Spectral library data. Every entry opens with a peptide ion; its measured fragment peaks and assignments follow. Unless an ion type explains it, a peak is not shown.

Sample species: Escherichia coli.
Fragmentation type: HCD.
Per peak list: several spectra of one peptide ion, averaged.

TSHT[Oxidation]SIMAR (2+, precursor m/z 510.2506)
74.061 698 a1
86.097 777 imm L/I
104.053 72 imm M
110.072 999 imm H
112.087 134 imm R-NH3
158.092 126 y1-NH3
161.092 325 a2
173.129 144 internal SI-CO
175.118 577 y1
189.087 321 b2
201.123 71 internal SI
225.098 130 internal SH
246.156 74 y2
308.134 163 b3-H2O
326.143 232 b3
377.195 186 y3
407.204 535 y7-H2O^2
416.210 448 y7^2
450.721 196 y8-H2O^2
459.724 79 y8^2
490.283 203 y4
501.246 199 prec-H2O^2
577.315 272 y5
694.357 271 y6
Confidence in the match: 0.99

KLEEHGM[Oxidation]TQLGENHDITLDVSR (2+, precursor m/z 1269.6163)
101.071 190 imm Q
102.055 70 imm E
104.053 139 imm M
110.071 999 imm H
175.119 349 y1
187.107 102 internal VS
230.113 144 internal TQ
245.124 80 y2-NH3
262.150 81 y2
267.108 69 internal EH
361.219 437 y3
367.135 67 internal NHD
476.246 195 y4
589.329 190 y5
637.330 78 b5
669.319 73 y12-H2O^2
669.819 73 y12-NH3^2
677.327 69 b6-NH3
678.330 196 y12^2
690.377 507 y6
726.358 76 y13-NH3^2
734.871 164 y13^2
790.391 129 y14-NH3^2
803.456 462 y7
849.424 74 y15^2
918.488 441 y8
1055.537 128 y9
1169.589 80 y10
Confidence in the match: 0.98

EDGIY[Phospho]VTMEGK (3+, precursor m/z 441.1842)
186.123 239 y2-H2O
204.134 306 y2
217.081 111 a2
227.066 429 b2-H2O
245.077 189 b2
284.087 149 b3-H2O
286.138 40 internal DGI
302.098 540 b3
315.165 188 y3-H2O
333.176 228 y3
387.188 213 a4
397.171 494 b4-H2O
415.181 200 b4
464.217 260 y4
565.265 999 y5
664.332 672 y6
Confidence in the match: 0.99

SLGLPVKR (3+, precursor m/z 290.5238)
70.066 294 imm P
72.081 66 imm V
84.081 47 imm K-NH3
86.097 999 imm L/I
112.087 16 imm R-NH3
157.109 13 y1-H2O
169.133 101 internal PV-CO
173.129 972 a2
175.119 227 y1
197.130 53 internal PV
201.124 47 b2
250.171 942 y4^2
286.187 28 y2-NH3
303.214 126 y2
335.224 47 y6^2
402.283 150 y3
481.326 13 y4-H2O
482.312 20 y4-NH3
499.335 550 y4
669.443 21 y6
Confidence in the match: 0.99

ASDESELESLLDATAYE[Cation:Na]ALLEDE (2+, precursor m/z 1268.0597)
136.076 181 imm Y
148.061 219 y1
227.175 141 internal LL
256.093 159 b3-H2O
263.087 434 y2
274.103 160 b3
358.161 162 internal LED
374.119 146 y3-H2O
385.135 114 b4-H2O
392.129 118 y3
403.146 241 b4
472.167 202 b5-H2O
490.177 123 b5
505.213 150 y4
601.209 299 b6-H2O
619.220 290 b6
714.292 202 b7-H2O
732.305 256 b7
840.358 281 y7
843.336 125 b8-H2O
861.346 179 b8
930.365 161 b9-H2O
948.380 106 b9
1003.422 339 y8
1043.451 143 b10-H2O
1074.457 370 y9
1175.507 391 y10
1246.544 626 y11
1361.571 919 y12
1474.654 999 y13
1587.739 342 y14
1656.758 125 y15-H2O
1674.771 760 y15
1785.805 107 y16-H2O
1803.811 405 y16
1846.787 119 b17
1916.898 191 y17
2030.903 107 b19
Confidence in the match: 0.99